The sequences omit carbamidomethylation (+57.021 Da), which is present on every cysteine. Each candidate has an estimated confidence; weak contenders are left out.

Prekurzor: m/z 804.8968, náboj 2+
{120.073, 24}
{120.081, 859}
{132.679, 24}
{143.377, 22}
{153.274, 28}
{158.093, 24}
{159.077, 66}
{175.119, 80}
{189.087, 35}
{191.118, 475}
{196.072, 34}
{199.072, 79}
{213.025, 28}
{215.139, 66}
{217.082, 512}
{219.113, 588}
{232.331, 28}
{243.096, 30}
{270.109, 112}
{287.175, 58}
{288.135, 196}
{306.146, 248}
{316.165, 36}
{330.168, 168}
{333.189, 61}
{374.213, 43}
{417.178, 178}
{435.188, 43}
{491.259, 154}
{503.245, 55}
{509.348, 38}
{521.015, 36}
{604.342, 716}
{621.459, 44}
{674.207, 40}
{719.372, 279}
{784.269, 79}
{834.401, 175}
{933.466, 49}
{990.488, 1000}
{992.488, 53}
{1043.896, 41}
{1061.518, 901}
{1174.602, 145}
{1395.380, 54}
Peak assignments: [(120.081, "immonium F"), (158.093, "y1-NH3"), (159.077, "internal-AS"), (175.119, "y1"), (189.087, "internal-SE-CO"), (191.118, "a2"), (199.072, "internal-SE-H2O"), (217.082, "internal-SE"), (219.113, "b2"), (288.135, "b3-H2O"), (306.146, "b3"), (316.165, "y3-NH3"), (330.168, "internal-SEI"), (333.189, "y3"), (417.178, "b4-H2O"), (435.188, "b4"), (491.259, "y5"), (604.342, "y6"), (719.372, "y7"), (834.401, "y8"), (933.466, "y9"), (990.488, "y10"), (1061.518, "y11"), (1174.602, "y12")]
Proposed peptides: {"FASEIAGVDDLGTTGR": "99%"}
Modified residues: none
Formula: C68H109N19O26
Calculated mass: 1607.7791 Da
Precursor error: -0.0 ppm
Intensity explained: 88%
Protein match: NADH-ubiquinone oxidoreductase 75 kDa subunit, mitochondrial (Ndufs1, Q91VD9)
Organism: Mus musculus
Order taken from the database: F1-A2, G12-T13, T14-G15

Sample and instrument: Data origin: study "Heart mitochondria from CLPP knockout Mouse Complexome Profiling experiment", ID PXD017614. Origin (species): Mus musculus. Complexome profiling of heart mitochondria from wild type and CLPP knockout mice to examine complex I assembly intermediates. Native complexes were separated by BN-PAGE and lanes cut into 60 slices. Sample details: material: heart mitochondria; extract: digitonin, BN-PAGE gel slices. Peptides were generated by digestion with trypsin. Data were collected on Q Exactive. Fragment m/z values are singly charged equivalents where a charge could be assigned, and as recorded otherwise.